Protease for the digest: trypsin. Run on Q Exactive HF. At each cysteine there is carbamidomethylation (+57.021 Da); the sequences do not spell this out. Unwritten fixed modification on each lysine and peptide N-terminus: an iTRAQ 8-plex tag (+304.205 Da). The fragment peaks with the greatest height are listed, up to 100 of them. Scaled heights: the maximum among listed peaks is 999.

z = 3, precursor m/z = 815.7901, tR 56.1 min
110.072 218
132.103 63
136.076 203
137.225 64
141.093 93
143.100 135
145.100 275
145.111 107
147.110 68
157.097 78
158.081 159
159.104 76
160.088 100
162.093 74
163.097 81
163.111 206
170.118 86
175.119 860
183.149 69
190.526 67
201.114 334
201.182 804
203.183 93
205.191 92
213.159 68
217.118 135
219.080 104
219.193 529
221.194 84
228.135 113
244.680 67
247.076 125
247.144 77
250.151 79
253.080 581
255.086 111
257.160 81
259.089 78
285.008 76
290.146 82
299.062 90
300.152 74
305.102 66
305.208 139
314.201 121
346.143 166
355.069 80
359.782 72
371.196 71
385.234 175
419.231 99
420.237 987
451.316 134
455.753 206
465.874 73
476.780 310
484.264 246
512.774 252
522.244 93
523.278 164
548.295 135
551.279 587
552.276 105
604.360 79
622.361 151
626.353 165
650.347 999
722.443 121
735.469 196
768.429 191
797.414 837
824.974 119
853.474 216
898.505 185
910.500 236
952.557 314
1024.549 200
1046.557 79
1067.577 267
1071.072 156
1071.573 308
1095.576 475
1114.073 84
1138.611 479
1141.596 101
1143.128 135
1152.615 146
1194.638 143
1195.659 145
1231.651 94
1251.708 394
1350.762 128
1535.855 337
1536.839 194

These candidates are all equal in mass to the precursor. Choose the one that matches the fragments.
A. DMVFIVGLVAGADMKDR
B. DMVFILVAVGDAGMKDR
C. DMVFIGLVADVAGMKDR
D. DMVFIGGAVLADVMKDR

Selected: D, DMVFIGGAVLADVMKDR. How many b and y ions match? 13 for A, 14 for B, 15 for C and 23 for D.

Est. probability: 0.99
Fragment assignments:
175.119: y1
213.159: VL internal
228.135: IGG internal
247.144: VF internal
290.146: y2
346.143: DVM internal
420.237: b1
476.780: y5^2
523.278: a2
551.279: b2
622.361: a3
626.353: y8^2
650.347: b3
722.443: y3
768.429: y12^2
797.414: b4
824.974: y13^2
853.474: y4
898.505: y14^2
910.500: b5
952.557: y5
1024.549: b7
1067.577: y6
1095.576: b8
1138.611: y7
1194.638: b9
1251.708: y8
1350.762: y9
1535.855: y12